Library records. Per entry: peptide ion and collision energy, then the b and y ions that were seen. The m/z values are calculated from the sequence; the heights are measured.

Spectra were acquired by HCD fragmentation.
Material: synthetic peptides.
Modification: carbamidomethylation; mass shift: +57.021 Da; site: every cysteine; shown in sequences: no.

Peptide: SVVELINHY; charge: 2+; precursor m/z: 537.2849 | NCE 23
182.08 | 500 (y1)
187.11 | 6401 (b2)
286.18 | 2300 (b3)
319.14 | 500 (y2)
415.22 | 1700 (b4)
433.18 | 1600 (y3)
444.23 | 5698 (y7²⁺)
446.75 | 300 (b8²⁺)
493.77 | 200 (y8²⁺)
528.30 | 1200 (b5)
546.27 | 3201 (y4)
641.39 | 300 (b6)
659.35 | 3899 (y5)
788.39 | 6001 (y6)
887.46 | 10000 (y7)
892.49 | 300 (b8)

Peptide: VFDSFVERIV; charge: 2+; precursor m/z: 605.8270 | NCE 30
118.09 | 400 (y1)
231.17 | 500 (y2)
247.14 | 3101 (b2)
362.17 | 1700 (b3)
387.27 | 1100 (y3)
449.20 | 800 (b4)
490.75 | 600 (b8²⁺)
516.31 | 2100 (y4)
547.29 | 200 (b9²⁺)
596.27 | 300 (b5)
615.38 | 3701 (y5)
762.45 | 2800 (y6)
849.48 | 4099 (y7)
964.51 | 10000 (y8)
980.48 | 800 (b8)
1093.57 | 300 (b9)
1111.58 | 2000 (y9)

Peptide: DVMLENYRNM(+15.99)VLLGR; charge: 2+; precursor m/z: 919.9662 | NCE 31
175.12 | 4075 (y1)
215.10 | 2593 (b2)
232.14 | 2593 (y2)
345.22 | 1852 (y3)
346.14 | 4075 (b3)
458.31 | 1482 (y4)
459.23 | 1482 (b4)
557.38 | 1111 (y5)
588.27 | 741 (b5)
626.33 | 2964 (y10²⁺)
641.78 | 1482 (b10²⁺)
691.32 | 741 (b11²⁺)
812.92 | 741 (y13²⁺)
818.46 | 1111 (y7)
862.45 | 10000 (y14²⁺)
1021.48 | 1111 (b8)
1135.52 | 741 (b9)
1381.62 | 370 (b11)
1494.71 | 741 (b12)
1607.79 | 370 (b13)
1664.81 | 741 (b14)

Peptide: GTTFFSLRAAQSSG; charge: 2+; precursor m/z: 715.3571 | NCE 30
159.08 | 700 (b2)
163.07 | 2200 (y2)
250.10 | 2000 (y3)
260.12 | 600 (b3)
378.16 | 900 (y4)
407.19 | 900 (b4)
449.20 | 200 (y5)
520.24 | 200 (y6)
526.78 | 300 (b10²⁺)
554.26 | 300 (b5)
590.81 | 300 (b11²⁺)
676.34 | 2600 (y7)
789.42 | 2500 (y8)
876.45 | 8901 (y9)
910.48 | 1400 (b8)
981.52 | 1100 (b9)
1023.52 | 10000 (y10)
1052.55 | 3401 (b10)
1170.59 | 3101 (y11)
1180.61 | 3401 (b11)
1267.64 | 600 (b12)
1271.64 | 700 (y12)

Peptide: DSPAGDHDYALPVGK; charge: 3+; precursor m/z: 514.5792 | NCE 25
203.07 | 1633 (b2)
204.13 | 612 (y2)
400.26 | 1633 (y4)
500.27 | 204 (y9²⁺)
513.34 | 408 (y5)
584.38 | 612 (y6)
586.29 | 2245 (y11²⁺)
621.81 | 3266 (y12²⁺)
670.34 | 10000 (y13²⁺)
747.44 | 408 (y7)
862.47 | 204 (y8)

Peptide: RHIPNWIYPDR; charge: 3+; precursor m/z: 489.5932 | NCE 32
175.12 | 3401 (y1)
194.10 | 400 (y3²⁺)
204.13 | 200 (b3²⁺)
252.66 | 200 (b4²⁺)
275.63 | 400 (y4²⁺)
290.15 | 400 (y2)
294.17 | 1200 (b2)
309.68 | 1300 (b5²⁺)
387.20 | 4600 (y3)
402.72 | 1400 (b6²⁺)
407.25 | 4199 (b3)
459.26 | 100 (b7²⁺)
530.76 | 200 (y8²⁺)
550.26 | 10000 (y4)
618.35 | 5400 (b5)
663.35 | 3501 (y5)
804.43 | 2500 (b6)
849.43 | 1200 (y6)
917.51 | 500 (b7)
963.47 | 500 (y7)
1060.52 | 200 (y8)

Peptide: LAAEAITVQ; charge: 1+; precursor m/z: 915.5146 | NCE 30
147.08 | 2100 (y1)
185.13 | 1300 (b2)
246.14 | 1500 (y2)
256.17 | 1500 (b3)
347.19 | 700 (y3)
385.21 | 4099 (b4)
456.25 | 10000 (b5)
460.28 | 700 (y4)
531.31 | 100 (y5)
569.33 | 2400 (b6)
670.38 | 1300 (b7)
769.45 | 500 (b8)

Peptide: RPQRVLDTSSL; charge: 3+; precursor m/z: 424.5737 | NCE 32
132.10 | 6699 (y1)
219.13 | 2500 (y2)
254.16 | 300 (b2)
269.66 | 600 (b4²⁺)
375.74 | 700 (b6²⁺)
433.25 | 10000 (b7²⁺)
483.78 | 2100 (b8²⁺)
509.78 | 600 (y9²⁺)
527.29 | 4700 (b9²⁺)
570.81 | 4399 (b10²⁺)

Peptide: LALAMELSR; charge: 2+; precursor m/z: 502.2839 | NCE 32
175.12 | 600 (y1)
185.13 | 7100 (b2)
262.15 | 600 (y2)
298.21 | 1801 (b3)
318.16 | 400 (y5²⁺)
369.25 | 400 (b4)
375.24 | 1500 (y3)
410.22 | 200 (y7²⁺)
504.28 | 2500 (y4)
635.32 | 7598 (y5)
706.36 | 10000 (y6)
819.44 | 7798 (y7)
890.48 | 3101 (y8)

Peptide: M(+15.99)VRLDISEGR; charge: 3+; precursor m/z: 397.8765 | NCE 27
175.12 | 400 (y1)
224.61 | 800 (y4²⁺)
232.14 | 3701 (y2)
281.15 | 100 (y5²⁺)
316.17 | 1300 (b5²⁺)
361.18 | 3301 (y3)
403.21 | 300 (b3)
448.22 | 10000 (y4)
473.26 | 1500 (y8²⁺)
516.30 | 200 (b4)
522.79 | 1500 (y9²⁺)
561.30 | 1801 (y5)
631.32 | 6401 (b5)
676.33 | 400 (y6)
744.41 | 1000 (b6)
789.41 | 200 (y7)

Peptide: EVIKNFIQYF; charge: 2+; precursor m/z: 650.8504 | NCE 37
166.09 | 10000 (y1)
229.12 | 4700 (b2)
329.15 | 7798 (y2)
342.20 | 1000 (b3)
366.21 | 200 (b6²⁺)
457.21 | 200 (y3)
470.30 | 500 (b4)
568.31 | 200 (b9²⁺)
584.34 | 1300 (b5)
731.41 | 2400 (b6)
844.49 | 800 (b7)
959.50 | 200 (y7)
972.55 | 300 (b8)
1072.58 | 100 (y8)

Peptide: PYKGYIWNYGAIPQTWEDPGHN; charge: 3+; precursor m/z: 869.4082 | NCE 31
133.06 | 100 (y1)
261.12 | 500 (b2)
270.12 | 1500 (y2)
389.22 | 700 (b3)
424.19 | 10000 (y4)
446.24 | 200 (b4)
511.76 | 300 (b8²⁺)
539.22 | 1300 (y5)
590.75 | 3601 (y10²⁺)
593.29 | 200 (b9²⁺)
609.30 | 500 (b5)
621.80 | 500 (b10²⁺)
647.30 | 300 (y11²⁺)
657.32 | 700 (b11²⁺)
668.26 | 900 (y6)
713.86 | 100 (b12²⁺)
722.39 | 1400 (b6)
854.34 | 1100 (y7)
908.47 | 600 (b7)
955.39 | 1700 (y8)
1022.51 | 600 (b8)
1083.45 | 300 (y9)
1180.50 | 5200 (y10)
1185.57 | 400 (b9)
1242.59 | 300 (b10)
1293.59 | 200 (y11)
1313.63 | 2200 (b11)
1421.64 | 200 (y13)
1426.72 | 1600 (b12)

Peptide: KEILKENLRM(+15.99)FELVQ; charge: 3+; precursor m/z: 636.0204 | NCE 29
147.08 | 10000 (y1)
246.14 | 2300 (y2)
258.14 | 300 (b2)
371.23 | 600 (b3)
484.31 | 500 (b4)
612.41 | 300 (b5)
635.34 | 100 (y5)
636.36 | 1000 (b10²⁺)
709.89 | 400 (b11²⁺)
741.45 | 100 (b6)
774.42 | 5698 (b12²⁺)
824.96 | 300 (y13²⁺)
830.96 | 9800 (b13²⁺)
880.49 | 5298 (b14²⁺)
889.48 | 100 (y14²⁺)

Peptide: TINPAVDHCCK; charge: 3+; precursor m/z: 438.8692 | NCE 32
147.11 | 900 (y1)
215.14 | 3799 (b2)
302.62 | 500 (y4²⁺)
307.14 | 1300 (y2)
329.18 | 300 (b3)
360.13 | 500 (y5²⁺)
409.67 | 900 (y6²⁺)
445.19 | 1899 (y7²⁺)
467.17 | 3101 (y3)
493.71 | 10000 (y8²⁺)
550.73 | 1801 (y9²⁺)
604.23 | 3899 (y4)
719.26 | 4600 (y5)
818.33 | 5698 (y6)
889.37 | 3999 (y7)
986.42 | 1100 (y8)